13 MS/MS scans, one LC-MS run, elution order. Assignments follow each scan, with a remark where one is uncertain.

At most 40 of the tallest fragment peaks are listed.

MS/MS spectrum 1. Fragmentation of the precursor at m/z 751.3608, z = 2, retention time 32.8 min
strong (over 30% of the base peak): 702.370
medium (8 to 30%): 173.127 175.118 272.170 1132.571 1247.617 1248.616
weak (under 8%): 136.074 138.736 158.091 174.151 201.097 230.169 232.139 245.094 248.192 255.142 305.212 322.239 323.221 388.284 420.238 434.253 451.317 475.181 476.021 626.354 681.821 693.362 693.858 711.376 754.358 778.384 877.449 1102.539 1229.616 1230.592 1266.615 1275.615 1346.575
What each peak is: 175.118 y1, 272.170 y2, 434.253 b1, 778.384 b4, 877.449 b5, 158.091 y1-NH3, 255.142 y2-NH3, 626.354 y6-H3PO4, 1132.571 b8-H3PO4, 1229.616 b9-H3PO4, 702.370 precursor-H3PO4^2, 305.212 whole tag
First choice: (+304.21)-EQSEVSVS(+79.97)PR
Reliability: 0.90
Other contenders: (+304.21)-EQSEVS(+79.97)VSPR (confidence 0.05)

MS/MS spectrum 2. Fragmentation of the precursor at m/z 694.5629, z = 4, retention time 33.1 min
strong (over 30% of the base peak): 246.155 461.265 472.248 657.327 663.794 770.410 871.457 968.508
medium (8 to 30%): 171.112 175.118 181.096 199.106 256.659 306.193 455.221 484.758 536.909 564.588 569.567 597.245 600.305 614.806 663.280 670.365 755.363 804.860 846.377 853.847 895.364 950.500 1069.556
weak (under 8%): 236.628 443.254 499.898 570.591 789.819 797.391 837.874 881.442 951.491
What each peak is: 175.118 y1, 246.155 y2, 472.248 y4, 236.628 y4^2, 600.305 y5, 657.327 y6, 770.410 y7, 871.457 y8, 968.508 y9, 484.758 y9^2, 1069.556 y10, 755.363 b4, 789.819 b11^2, 853.847 b12^2, 569.567 b12^3, 455.221 y4-NH3, 950.500 y9-H2O, 951.491 y9-NH3, 461.265 b2-H3PO4, 663.794 b9-H3PO4^2, 804.860 b12-H3PO4^2, 895.364 b13-H2O^2, 171.112 internal LG, 181.096 internal TP-H2O, 199.106 internal TP
First choice: (+304.21)-SS(+79.97)PVNNHHS(+79.97)PGQTPTLGQPEAR
Reliability: 0.75
Other contenders: (+304.21)-S(+79.97)SPVNNHHS(+79.97)PGQTPTLGQPEAR (confidence 0.25)

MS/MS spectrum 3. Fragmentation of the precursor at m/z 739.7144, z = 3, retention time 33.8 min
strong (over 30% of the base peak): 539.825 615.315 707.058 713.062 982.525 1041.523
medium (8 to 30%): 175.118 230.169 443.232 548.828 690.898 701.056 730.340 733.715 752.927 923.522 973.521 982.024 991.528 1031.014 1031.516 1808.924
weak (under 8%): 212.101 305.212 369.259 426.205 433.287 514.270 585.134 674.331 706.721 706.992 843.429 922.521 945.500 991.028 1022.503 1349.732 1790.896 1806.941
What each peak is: 175.118 y1, 443.232 y4, 514.270 y5, 615.315 y6, 730.340 y7, 843.429 y8, 1041.523 y10, 369.259 b1^2, 433.287 b2^2, 426.205 y4-NH3, 539.825 b5-H3PO4^2, 752.927 b9-H3PO4^2, 707.058 precursor-H3PO4^3, 733.715 precursor-H2O^3, 212.101 internal PN, 305.212 whole tag
First choice: (+304.21)-K(+304.21)QSGS(+79.97)PTLDTAPNGR
Reliability: 0.90
Other contenders: (+304.21)-K(+304.21)QS(+79.97)GSPTLDTAPNGR (confidence 0.05)

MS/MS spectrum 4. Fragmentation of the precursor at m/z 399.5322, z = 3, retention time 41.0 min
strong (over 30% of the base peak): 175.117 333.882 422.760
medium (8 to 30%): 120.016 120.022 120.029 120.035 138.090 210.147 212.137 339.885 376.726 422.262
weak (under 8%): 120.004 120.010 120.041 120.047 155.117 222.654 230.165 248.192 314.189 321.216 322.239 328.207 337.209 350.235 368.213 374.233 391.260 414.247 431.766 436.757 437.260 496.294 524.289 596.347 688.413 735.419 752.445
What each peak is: 175.117 y1, 735.419 y6, 368.213 y6^2, 314.189 y2-NH3
First choice: (+42.01)-M(+15.99)GQSGLFSRR
Reliability: 0.60
Other contenders: none close

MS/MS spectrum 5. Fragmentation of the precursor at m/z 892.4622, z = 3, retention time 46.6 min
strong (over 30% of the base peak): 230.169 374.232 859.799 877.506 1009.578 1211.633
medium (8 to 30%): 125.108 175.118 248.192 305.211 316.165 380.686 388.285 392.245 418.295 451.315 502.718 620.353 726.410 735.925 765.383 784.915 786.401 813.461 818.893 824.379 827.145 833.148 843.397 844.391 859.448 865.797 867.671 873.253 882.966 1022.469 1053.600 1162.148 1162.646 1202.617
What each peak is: 451.315 y1, 813.461 y5, 1009.578 y7, 877.506 y11^2, 1053.600 y15-H3PO4^2, 824.379 b5-H3PO4, 784.915 b9-H3PO4^2, 882.966 b11-H3PO4^2, 859.799 precursor-H3PO4^3
First choice: (+304.21)-S(+79.97)PSVS(+79.97)PSK(+304.21)QPVSTSSK(+304.21)
Reliability: 0.50
Other contenders: (+304.21)-SPS(+79.97)VS(+79.97)PSK(+304.21)QPVSTSSK(+304.21) (confidence 0.30); (+304.21)-S(+79.97)PS(+79.97)VSPSK(+304.21)QPVSTSSK(+304.21) (confidence 0.05)

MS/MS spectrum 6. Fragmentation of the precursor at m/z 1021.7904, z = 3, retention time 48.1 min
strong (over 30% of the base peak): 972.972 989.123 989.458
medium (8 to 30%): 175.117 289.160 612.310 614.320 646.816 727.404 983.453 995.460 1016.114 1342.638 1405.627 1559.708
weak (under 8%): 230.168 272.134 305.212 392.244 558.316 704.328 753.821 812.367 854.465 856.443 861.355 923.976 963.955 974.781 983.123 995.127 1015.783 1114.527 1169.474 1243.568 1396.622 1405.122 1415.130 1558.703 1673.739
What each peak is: 175.117 y1, 289.160 y2, 614.320 y5, 727.404 y6, 856.443 y7, 1114.527 y9, 1243.568 y10, 1342.638 y11, 1558.703 y13, 1673.739 y14, 392.244 b1, 612.310 b8^2, 861.355 b12^2, 272.134 y2-NH3, 646.816 b9-H3PO4^2, 704.328 b10-H3PO4^2, 812.367 b12-H3PO4^2, 989.123 precursor-H3PO4^3, 1015.783 precursor-H2O^3, 1016.114 precursor-NH3^3, 305.212 whole tag, 989.458 precursor-H3PO4^3+i, 1559.708 y13+i
First choice: (+304.21)-SQTTTERDS(+79.97)DTDVEEEELPVENR
Reliability: 0.80
Other contenders: (+304.21)-SQT(+79.97)TTERDSDTDVEEEELPVENR (confidence 0.05)

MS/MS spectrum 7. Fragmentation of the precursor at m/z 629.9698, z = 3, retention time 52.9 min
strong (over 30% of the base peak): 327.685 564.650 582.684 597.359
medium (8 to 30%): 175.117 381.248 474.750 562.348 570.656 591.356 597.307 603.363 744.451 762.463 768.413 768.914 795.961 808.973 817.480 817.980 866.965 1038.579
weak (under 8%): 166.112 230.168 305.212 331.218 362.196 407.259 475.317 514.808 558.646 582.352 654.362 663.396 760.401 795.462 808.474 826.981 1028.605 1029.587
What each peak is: 175.117 y1, 331.218 y2, 166.112 y2^2, 654.362 y5, 327.685 y5^2, 475.317 b2, 562.348 b3, 362.196 y6-H3PO4^2, 474.750 y8-H3PO4^2, 744.451 b5-H3PO4, 597.307 precursor-H3PO4^3, 305.212 whole tag
First choice: (+304.21)-GLSLS(+79.97)PQS(+79.97)PPERR
Reliability: 0.99
Other contenders: none close

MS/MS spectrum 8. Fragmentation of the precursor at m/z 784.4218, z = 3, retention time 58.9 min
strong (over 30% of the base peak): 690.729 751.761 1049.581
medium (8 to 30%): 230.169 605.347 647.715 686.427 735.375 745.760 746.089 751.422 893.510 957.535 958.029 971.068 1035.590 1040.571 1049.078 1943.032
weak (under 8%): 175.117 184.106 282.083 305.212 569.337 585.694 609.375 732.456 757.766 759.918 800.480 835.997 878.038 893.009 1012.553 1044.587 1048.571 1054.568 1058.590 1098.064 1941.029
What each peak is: 175.117 y1, 958.029 b11^2, 751.761 precursor-H3PO4^3, 305.212 whole tag
First choice: (+304.21)-K(+304.21)NS(+79.97)LRVEGDNIYVR
Reliability: 0.45
Other contenders: (+304.21)-K(+304.21)NSLRVEGDNIY(+79.97)VR (confidence 0.15)

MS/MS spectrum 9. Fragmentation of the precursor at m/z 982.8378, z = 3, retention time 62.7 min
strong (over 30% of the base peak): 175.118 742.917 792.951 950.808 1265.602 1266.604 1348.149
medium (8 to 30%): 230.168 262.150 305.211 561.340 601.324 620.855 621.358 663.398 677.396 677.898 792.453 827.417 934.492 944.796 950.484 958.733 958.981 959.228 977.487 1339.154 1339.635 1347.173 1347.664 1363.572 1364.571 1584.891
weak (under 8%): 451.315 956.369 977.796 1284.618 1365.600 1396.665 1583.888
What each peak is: 175.118 y1, 601.324 y5, 827.417 y7, 1363.572 y12, 620.855 b6^2, 677.396 b7^2, 742.917 b8^2, 1583.888 b9, 792.453 b9^2, 1265.602 y12-H3PO4, 305.211 whole tag, 677.898 b7^2+i, 792.951 b9^2+i, 1266.604 y12-H3PO4+i, 1584.891 b9+i
First choice: (+304.21)-K(+304.21)NSSQSLMVPQSGS(+79.97)PEPESIR
Reliability: 0.75
Other contenders: (+304.21)-K(+304.21)NSSQSLMVPQS(+79.97)GSPEPESIR (confidence 0.15)

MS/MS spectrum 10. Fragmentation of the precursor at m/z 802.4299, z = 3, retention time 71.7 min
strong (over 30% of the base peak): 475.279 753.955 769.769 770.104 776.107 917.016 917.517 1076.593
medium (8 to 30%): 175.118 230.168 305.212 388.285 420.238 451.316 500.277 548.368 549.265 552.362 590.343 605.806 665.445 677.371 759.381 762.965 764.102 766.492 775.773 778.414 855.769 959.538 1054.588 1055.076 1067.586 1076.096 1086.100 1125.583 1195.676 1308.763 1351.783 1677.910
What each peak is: 451.316 y1, 552.362 y2, 665.445 y3, 766.492 y4, 1195.676 y9, 1308.763 y10, 917.016 y15^2, 549.265 b7^2, 605.806 b8^2, 475.279 b2-H3PO4, 500.277 b7-H3PO4^2, 677.371 b11-H3PO4^2, 769.769 precursor-H3PO4^3, 305.212 whole tag, 770.104 precursor-H3PO4^3+i, 917.517 y15^2+i
First choice: (+304.21)-TS(+79.97)PGRVDLPGSSTTLTK(+304.21)
Reliability: 0.95
Other contenders: none close

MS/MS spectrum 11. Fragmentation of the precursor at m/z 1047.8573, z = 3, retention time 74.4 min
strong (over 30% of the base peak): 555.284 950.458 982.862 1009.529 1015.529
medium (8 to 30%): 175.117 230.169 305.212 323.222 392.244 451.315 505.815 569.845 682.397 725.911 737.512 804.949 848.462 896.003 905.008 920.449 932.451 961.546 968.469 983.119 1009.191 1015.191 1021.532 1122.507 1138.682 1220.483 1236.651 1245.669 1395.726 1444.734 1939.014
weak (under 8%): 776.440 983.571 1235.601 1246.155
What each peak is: 175.117 y1, 555.284 y5, 1220.483 y12, 737.512 b1, 505.815 b3^2, 1138.682 b4, 569.845 b4^2, 682.397 b6^2, 725.911 b7^2, 776.440 b8^2, 804.949 b9^2, 848.462 b10^2, 905.008 b11^2, 961.546 b12^2, 950.458 y10-H3PO4, 1122.507 y12-H3PO4, 1235.601 y13-H3PO4, 896.003 b11-H2O^2, 1015.191 precursor-H3PO4^3, 305.212 whole tag, 1015.529 precursor-H3PO4^3+i
First choice: (+304.21)-K(+304.21)LC(+57.02)QPQSTGSLLGDPAASS(+79.97)PPGER
Reliability: 0.85
Other contenders: (+304.21)-K(+304.21)LC(+57.02)QPQSTGSLLGDPAAS(+79.97)SPPGER (confidence 0.15)

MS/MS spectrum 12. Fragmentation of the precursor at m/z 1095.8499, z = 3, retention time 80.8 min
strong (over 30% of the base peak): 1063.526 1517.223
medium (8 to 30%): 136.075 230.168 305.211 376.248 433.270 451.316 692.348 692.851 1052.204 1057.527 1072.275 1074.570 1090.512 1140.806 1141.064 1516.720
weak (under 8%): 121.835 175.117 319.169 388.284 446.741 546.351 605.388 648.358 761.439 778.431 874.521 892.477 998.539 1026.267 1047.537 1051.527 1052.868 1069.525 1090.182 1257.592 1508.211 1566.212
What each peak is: 175.117 y1, 319.169 y3, 692.348 y10^2, 376.248 b1, 648.358 b4, 761.439 b5, 874.521 b6, 305.211 whole tag, 692.851 y10^2+i
First choice: (+304.21)-ASQGLLS(+79.97)SIENSESDSSEAK(+304.21)EEGSR
Reliability: 0.35
Other contenders: (+304.21)-ASQGLLSS(+79.97)IENSESDSSEAK(+304.21)EEGSR (confidence 0.30); (+304.21)-ASQGLLSSIENSES(+79.97)DSSEAK(+304.21)EEGSR (confidence 0.15); (+304.21)-ASQGLLSSIENS(+79.97)ESDSSEAK(+304.21)EEGSR (confidence 0.10)

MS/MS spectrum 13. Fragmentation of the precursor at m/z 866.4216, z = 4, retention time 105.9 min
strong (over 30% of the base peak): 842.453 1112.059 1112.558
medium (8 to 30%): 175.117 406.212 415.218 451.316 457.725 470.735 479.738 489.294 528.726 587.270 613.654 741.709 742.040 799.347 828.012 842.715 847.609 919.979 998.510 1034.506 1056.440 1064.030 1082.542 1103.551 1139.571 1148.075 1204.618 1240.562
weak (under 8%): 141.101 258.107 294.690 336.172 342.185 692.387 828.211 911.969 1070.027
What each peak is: 175.117 y1, 919.979 y14^2, 613.654 y14^3, 1112.059 y18^2, 741.709 y18^3, 587.270 b2, 799.347 b4, 1056.440 b6, 1240.562 b8, 1103.551 y18-NH3^2, 489.294 b2-H3PO4, 742.040 y18^3+i
First choice: (+304.21)-TT(+79.97)PDQELAPASEPVWERPWSVEEIRR
Reliability: 0.50
Other contenders: (+304.21)-T(+79.97)TPDQELAPASEPVWERPWSVEEIRR (confidence 0.05)

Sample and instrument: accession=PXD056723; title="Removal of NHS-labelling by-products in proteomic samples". The study covers Homo sapiens and Bos taurus. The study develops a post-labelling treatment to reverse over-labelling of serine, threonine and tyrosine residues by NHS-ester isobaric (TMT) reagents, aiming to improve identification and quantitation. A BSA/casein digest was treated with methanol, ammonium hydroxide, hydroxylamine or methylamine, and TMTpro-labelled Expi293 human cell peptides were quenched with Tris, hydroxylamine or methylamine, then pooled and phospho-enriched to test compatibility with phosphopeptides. Conditions of this sample: strain: Expi293; material: cell line tryptic peptides; treatment: pooled quench conditions; extract: phosphopeptide enriched (Zr IMAC); pooled channels: Tris, hydroxylamine, methylamine quench. Peptides were produced with trypsin as the protease. Acquired on Orbitrap Ascend with HCD.